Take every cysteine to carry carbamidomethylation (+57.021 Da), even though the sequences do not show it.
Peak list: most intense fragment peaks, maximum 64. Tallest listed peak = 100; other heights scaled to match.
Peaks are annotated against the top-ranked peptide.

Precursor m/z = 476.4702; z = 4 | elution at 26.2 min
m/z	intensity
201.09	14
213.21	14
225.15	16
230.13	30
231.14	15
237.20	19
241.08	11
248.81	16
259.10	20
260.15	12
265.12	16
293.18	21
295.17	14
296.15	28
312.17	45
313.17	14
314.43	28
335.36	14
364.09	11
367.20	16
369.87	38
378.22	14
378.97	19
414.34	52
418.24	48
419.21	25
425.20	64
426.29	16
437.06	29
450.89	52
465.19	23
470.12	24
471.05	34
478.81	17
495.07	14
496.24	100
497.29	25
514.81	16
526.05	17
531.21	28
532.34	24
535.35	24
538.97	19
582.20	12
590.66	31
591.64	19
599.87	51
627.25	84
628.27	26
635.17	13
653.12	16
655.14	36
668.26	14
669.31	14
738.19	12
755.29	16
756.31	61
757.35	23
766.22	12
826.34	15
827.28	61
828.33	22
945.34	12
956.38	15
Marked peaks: 312.17: y2, 425.20: y3, 213.21: y3 2+, 496.24: y4, 627.25: y5, 756.31: y6, 827.28: y7, 414.34: y7 2+, 956.38: y8, 478.81: y8 2+, 465.19: b9-H2O 2+, 426.29: y3 iso1, 497.29: y4 iso1, 628.27: y5 iso1, 757.35: y6 iso1, 828.33: y7 iso1
Interpretation: MASHAQGTYEAEMALHR
Confidence: 0.99
Lower-ranked matches: none in contention
Modifications: none
Molecular formula: C79H123N25O26S2
Calculated monoisotopic mass: 1901.8513 Da
Error: +0.2 ppm
Bond coverage: 7 of 16
Source protein: Aminopyrimidine aminohydrolase (tenA, P25052)
Taxon: Bacillus subtilis
Order not shown by the fragments: M1-Y9, H16-R17

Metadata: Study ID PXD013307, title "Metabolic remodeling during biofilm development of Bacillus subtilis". Source species: Bacillus subtilis subsp. subtilis NCIB 3610 = ATCC 6051 = DSM 10. Recorded for this sample: strain: NCIB 3610; material: pellicle biofilm cells; time: 28 h. Proteins were cut into peptides with trypsin. Fragmented by HCD. The fragment scans are low resolution (about ±0.5 m/z).